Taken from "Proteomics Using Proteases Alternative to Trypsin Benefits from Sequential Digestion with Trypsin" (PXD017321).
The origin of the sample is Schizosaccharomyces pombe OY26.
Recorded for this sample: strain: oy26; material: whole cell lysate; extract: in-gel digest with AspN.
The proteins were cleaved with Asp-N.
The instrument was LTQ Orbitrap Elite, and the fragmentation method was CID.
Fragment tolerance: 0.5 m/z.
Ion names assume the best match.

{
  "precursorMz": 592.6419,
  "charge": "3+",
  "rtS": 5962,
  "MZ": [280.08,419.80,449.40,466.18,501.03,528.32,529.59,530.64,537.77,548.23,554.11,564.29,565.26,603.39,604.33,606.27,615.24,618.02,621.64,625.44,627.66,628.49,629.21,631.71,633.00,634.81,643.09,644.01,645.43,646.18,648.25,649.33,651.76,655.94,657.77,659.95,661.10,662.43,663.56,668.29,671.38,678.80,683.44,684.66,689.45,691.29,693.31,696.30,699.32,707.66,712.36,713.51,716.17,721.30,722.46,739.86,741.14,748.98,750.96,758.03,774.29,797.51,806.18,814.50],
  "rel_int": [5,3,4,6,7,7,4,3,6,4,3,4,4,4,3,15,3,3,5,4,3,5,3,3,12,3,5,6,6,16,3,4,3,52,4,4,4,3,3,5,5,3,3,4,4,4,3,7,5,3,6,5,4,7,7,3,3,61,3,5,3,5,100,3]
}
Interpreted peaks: y2 (280.08), y3 (466.18), y5 (721.30), b7 (699.32), b8 (814.50), b11²⁺ (606.27), b12²⁺ (655.94), b13²⁺ (748.98), b14²⁺ (806.18)
Putative peptide: DAKPSSIDQLRVWNF
How sure: very high, 99%
Formula: C80H122N22O24
Monoisotopic mass: 1774.9002 Da
Precursor mass error: +2.0 ppm
Share of listed intensity explained: 51%
Neutral mass: 1774.904 Da
Residues whose order the peaks leave open: D1-I7, Q9-L10